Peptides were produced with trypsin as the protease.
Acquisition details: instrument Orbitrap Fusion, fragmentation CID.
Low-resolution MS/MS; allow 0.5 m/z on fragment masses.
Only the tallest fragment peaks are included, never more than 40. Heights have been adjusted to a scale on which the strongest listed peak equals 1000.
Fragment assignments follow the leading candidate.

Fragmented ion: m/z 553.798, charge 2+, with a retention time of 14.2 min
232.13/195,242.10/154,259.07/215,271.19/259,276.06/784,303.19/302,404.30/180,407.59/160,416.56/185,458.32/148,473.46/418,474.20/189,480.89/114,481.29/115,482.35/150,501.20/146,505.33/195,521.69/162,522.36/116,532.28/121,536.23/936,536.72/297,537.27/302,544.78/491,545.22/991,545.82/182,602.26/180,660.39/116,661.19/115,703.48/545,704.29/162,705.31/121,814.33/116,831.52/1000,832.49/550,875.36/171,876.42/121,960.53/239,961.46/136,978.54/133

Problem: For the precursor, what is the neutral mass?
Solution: The value is 1105.581 Da, the product of (m/z − 1.00728) and 2.

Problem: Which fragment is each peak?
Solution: 303.19 -> y2, 473.46 -> y4, 602.26 -> y5, 703.48 -> y6, 831.52 -> y7, 416.56 -> y7 2+, 276.06 -> b2, 404.30 -> b3, 505.33 -> b4, 960.53 -> b8, 259.07 -> b2-NH3, 545.22 -> parent-H2O 2+, 704.29 -> y6 isotope, 832.49 -> y7 isotope, 961.46 -> b8 isotope

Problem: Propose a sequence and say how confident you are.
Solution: FQQTEAVRK
ID confidence: 99%
Alternatives: none close

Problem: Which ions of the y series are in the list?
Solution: y2, y4, y5, y6 and y7.

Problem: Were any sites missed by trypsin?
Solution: 1 left uncut: after R8.